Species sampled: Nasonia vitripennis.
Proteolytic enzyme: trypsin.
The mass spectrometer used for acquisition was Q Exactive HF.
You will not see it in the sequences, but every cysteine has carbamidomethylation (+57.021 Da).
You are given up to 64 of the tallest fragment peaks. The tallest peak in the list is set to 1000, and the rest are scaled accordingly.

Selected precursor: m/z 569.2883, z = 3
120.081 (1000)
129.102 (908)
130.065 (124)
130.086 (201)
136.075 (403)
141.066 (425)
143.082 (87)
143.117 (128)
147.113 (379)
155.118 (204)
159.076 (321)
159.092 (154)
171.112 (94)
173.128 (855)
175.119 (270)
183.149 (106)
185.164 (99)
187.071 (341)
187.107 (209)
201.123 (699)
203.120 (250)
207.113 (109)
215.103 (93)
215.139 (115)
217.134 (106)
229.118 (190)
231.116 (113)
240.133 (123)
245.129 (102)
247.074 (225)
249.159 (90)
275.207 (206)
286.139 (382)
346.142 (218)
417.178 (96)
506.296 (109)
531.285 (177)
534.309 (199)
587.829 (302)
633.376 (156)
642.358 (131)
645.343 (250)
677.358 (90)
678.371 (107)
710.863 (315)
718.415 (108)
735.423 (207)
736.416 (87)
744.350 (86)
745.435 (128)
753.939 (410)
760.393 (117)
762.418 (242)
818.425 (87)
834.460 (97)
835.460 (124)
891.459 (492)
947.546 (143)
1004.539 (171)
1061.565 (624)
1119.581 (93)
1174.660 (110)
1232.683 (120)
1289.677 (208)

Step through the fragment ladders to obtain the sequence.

Precursor neutral mass is 1704.843 Da (m/z 569.2883, charge state 3+).

Starting from water plus a proton (19.018), the y series reads from the C-terminus:
y1 147.113: +128.095 = K
y2 275.207: +128.094 = K
y4 534.309: +259.102 = a gap that fits C(+57.02) + V, or M + Q (order open)
y5 633.376: +99.067 = V
y6 762.418: +129.042 = E
y7 891.459: +129.041 = E
y8 1004.539: +113.080 = L/I
y9 1061.565: +57.026 = G
y10 1174.660: +113.095 = L/I
y11 1289.677: +115.017 = D
MH+ minus the last y ion: 416.17 = a stretch that the mass alone does not identify

b series from the N-terminal end, starting value H+ (1.007):
b 187.071: +186.064 = a gap that fits W, or A + D, or E + G (order open)
b 286.139: +99.068 = V
b 417.178: +131.039 = M

Partial sequence: [186.064 Da]VMDLGLEEV[259.102 Da]KK. Mass does not tell L from I, so L stands for either.

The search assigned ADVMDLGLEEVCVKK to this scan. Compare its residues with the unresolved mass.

186.064 = AD (calculated 186.064)
259.102 = C(cam)V (calculated 259.099)
Total: 1704.843 Da calculated, 1704.843 Da from the precursor.

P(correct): 99%
Fragment annotation: 129.10 y1-H2O | 130.09 y1-NH3 | 147.11 y1 | 159.08 a2 | 187.07 b2 | 275.21 y2 | 286.14 b3 | 346.14 internal-DVM | 417.18 b4 | 531.29 y9²⁺ | 534.31 y4 | 587.83 y10²⁺ | 633.38 y5 | 645.34 y11²⁺ | 710.86 y12²⁺ | 760.39 y13²⁺ | 762.42 y6 | 891.46 y7 | 1004.54 y8 | 1061.57 y9 | 1174.66 y10 | 1289.68 y11